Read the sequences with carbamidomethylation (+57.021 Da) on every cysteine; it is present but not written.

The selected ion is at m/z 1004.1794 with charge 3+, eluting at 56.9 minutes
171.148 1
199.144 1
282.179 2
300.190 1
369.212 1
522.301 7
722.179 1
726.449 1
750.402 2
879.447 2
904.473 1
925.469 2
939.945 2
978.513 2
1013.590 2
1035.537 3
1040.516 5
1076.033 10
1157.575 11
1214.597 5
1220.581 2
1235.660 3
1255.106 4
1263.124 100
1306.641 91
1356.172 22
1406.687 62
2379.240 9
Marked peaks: 522.301 (y4), 750.402 (y6 +LD), 879.447 (y7 +E), 978.513 (y8 +V), 1035.537 (y9 +G), 1235.660 (y11 +SL), 925.469 (y16^2+), 1040.516 (y18^2+ +TE), 1076.033 (y19^2+ +A), 1157.575 (y20^2+ +Y), 1214.597 (y21^2+ +N), 1263.124 (y22^2+ +P), 1306.641 (y23^2+ +S), 1356.172 (y24^2+ +V), 1406.687 (y25^2+ +T), 199.144 (b2 +VV), 300.190 (b3 +T), 282.179 (b3-H2O), 171.148 (a2)
Top candidate: VVTVSPNYATEITRDESLGVELDSFLR, probability 99%
Chemical formula: C132H212N34O46
Precursor mass error: -4.4 ppm
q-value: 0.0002
Protein match: Starch synthase, chloroplastic/amyloplastic (PPAR00522_LOCUS4721, A0A7S0USV1)
Position in protein: 348-374

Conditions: Source species: Polytomella sp. SAG 198.80. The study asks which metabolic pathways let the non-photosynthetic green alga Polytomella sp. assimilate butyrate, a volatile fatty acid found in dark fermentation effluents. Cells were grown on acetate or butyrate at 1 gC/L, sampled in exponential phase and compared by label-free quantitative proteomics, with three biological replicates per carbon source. Experimental condition: strain: SAG 198.80; material: cells; medium: HBP medium with butyrate (1 gC/L); time: exponential growth phase. The peptides result from digestion with trypsin. Instrument used: Q Exactive HF.